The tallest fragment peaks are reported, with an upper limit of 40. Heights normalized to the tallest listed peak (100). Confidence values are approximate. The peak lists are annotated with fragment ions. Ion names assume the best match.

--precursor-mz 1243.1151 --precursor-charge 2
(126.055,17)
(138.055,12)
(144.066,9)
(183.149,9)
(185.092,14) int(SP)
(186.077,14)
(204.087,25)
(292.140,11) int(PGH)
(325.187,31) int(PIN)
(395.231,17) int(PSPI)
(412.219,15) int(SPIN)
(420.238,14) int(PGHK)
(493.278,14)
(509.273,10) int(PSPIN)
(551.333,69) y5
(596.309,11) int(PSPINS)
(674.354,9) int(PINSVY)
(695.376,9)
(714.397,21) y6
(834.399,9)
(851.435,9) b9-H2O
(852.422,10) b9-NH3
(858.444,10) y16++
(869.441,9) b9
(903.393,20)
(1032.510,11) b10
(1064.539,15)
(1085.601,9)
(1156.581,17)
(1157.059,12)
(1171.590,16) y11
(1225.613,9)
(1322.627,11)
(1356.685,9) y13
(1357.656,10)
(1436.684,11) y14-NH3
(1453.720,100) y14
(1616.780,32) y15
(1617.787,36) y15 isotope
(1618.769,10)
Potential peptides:
1. SSPSPINSVYPGQGGNTQYPGHKI (90%)
Modifications: none; Cleavages seen: 7 of 23; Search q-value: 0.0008; From protein: Protein TFG isoform X1 (LOC103506133, A0A1S3CVP0); Position in protein: 313-336; Protein's organism: Diaphorina citri; Measured neutral mass: 2484.216 Da

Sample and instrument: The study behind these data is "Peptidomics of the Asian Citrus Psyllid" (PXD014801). Organism(s): Diaphorina citri. The analysis was done without digesting the sample with a protease. Instrument | Orbitrap Fusion Lumos.